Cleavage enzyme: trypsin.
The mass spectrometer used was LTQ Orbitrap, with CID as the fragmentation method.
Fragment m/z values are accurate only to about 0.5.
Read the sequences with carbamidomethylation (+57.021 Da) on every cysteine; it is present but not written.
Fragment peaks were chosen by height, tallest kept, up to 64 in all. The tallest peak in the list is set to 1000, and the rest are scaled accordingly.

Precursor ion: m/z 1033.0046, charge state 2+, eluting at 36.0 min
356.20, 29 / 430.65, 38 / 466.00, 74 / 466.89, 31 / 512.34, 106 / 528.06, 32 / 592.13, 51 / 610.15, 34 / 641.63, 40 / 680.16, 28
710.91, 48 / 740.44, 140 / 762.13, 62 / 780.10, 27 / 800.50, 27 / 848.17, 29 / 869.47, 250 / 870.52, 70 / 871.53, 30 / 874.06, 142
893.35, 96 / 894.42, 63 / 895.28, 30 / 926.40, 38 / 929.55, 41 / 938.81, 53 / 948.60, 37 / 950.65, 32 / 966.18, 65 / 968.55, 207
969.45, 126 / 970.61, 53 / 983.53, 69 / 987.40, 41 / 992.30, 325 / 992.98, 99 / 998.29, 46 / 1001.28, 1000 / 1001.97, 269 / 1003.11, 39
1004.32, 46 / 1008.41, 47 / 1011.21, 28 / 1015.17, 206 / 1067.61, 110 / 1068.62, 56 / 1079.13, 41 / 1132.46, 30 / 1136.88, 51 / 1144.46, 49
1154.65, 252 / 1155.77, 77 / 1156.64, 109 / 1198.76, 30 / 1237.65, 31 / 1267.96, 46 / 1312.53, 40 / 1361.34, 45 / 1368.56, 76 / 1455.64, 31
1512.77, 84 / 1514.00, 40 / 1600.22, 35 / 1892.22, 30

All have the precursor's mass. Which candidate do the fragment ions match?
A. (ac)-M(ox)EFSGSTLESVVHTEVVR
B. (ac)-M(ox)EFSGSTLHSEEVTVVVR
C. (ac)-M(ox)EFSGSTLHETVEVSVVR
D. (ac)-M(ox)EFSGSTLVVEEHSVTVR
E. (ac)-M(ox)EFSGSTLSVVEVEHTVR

E

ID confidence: 99%
Assignments:
mz,ion
512.34,y4
740.44,y6
869.47,y7
968.55,y8
1067.61,y9
1154.65,y10
1512.77,y14
800.50,y15++
874.06,y16++
610.15,b5
998.29,b9
592.13,b5-H2O
893.35,b8-H2O
870.52,y7 isotope
969.45,y8 isotope
1068.62,y9 isotope
1155.77,y10 isotope